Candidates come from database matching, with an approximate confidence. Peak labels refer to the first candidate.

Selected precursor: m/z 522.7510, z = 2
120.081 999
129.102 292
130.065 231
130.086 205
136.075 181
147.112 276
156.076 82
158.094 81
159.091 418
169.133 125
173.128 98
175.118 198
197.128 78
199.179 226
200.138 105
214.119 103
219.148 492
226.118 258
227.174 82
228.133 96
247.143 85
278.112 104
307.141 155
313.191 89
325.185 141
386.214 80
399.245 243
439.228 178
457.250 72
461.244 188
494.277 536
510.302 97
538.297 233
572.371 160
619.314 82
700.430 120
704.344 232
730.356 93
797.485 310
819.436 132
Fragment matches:
- 159.091: W immonium
- 175.118: y1
- 730.356: y7
- 158.094: y1-17
- 386.214: y4
- 457.250: y5
Likeliest peptide: GAWSWAPGGR
Certainty: highly likely
Mods: none
Formula: C48H65N15O12
Mass error: -6.0 ppm
Share of listed intensity explained: 12%
Bonds covered: 4 of 9
Protein match: E3 ubiquitin-protein ligase RNF181 (Rnf181, Q9CY62)
Organism: Mus musculus
Observed mass: 1043.487 Da
Order not shown by the fragments: G1-W3, S4-W5, P7-G9

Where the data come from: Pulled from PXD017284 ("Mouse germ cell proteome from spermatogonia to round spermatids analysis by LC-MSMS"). Organism: Mus musculus. The proteins had been digested by trypsin. The instrument was Q Exactive HF, and the fragmentation method was HCD.